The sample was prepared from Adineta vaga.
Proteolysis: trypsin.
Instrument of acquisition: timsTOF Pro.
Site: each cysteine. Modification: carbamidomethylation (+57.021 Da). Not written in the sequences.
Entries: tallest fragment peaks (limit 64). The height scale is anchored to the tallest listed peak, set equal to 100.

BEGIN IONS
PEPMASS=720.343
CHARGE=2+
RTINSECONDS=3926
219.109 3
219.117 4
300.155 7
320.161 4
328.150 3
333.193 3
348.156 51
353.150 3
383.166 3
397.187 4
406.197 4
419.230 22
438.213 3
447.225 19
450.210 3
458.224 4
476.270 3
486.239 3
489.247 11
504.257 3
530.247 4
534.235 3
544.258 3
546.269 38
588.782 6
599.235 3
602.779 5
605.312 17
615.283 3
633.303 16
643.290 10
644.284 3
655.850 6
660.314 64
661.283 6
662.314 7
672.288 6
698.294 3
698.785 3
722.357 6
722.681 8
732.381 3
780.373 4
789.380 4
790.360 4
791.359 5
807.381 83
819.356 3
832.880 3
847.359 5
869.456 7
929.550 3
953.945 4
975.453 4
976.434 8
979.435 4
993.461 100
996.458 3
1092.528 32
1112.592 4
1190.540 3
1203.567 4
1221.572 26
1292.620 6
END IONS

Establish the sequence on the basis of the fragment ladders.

Neutral precursor mass: 1438.671 Da, from m/z 720.343 at charge 2+.

y series, read from the C-terminus, beginning at water plus a proton (19.018):
y 489.247: +470.229 = a gap, left open
y 546.269: +57.022 = G
y 660.314: +114.045 = N
y 807.381: +147.067 = F
y 993.461: +186.080 = W
y 1092.528: +99.067 = V
y 1221.572: +129.044 = E
y 1292.620: +71.048 = A
From the last y ion to the intact peptide (MH+): 147.06 = F

b ladder as read from the N-terminus, with a proton (1.007) as the base:
b2 219.109: +218.102 = a gap, perhaps A + F
b3 348.156: +129.047 = E
b4 447.225: +99.069 = V
b5 633.303: +186.078 = W
b6 780.373: +147.070 = F

That gives FAEVWFNG<gap 470.229>; these steps do not settle the rest.

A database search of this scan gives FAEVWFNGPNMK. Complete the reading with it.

PNMK weighs 470.231, for the gap of 470.229.
Peptide mass: 1438.670 Da (calculated).

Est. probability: 99%
Assigned peaks: y8 (993.461); y7 (807.381); y6 (660.314); b3 (348.156); y5 (546.269); y9 (1092.528); y10 (1221.572); a4 (419.230); b4 (447.225); a5 (605.312); b5 (633.303); y4 (489.247); y6-17 (643.290); y8-17 (976.434); int AEV (300.155); y11 (1292.620); y10-17^2 (602.779); y10-18 (1203.567); y7-17 (790.360); b6 (780.373); a3 (320.161); b2 (219.109); int NGPN (383.166)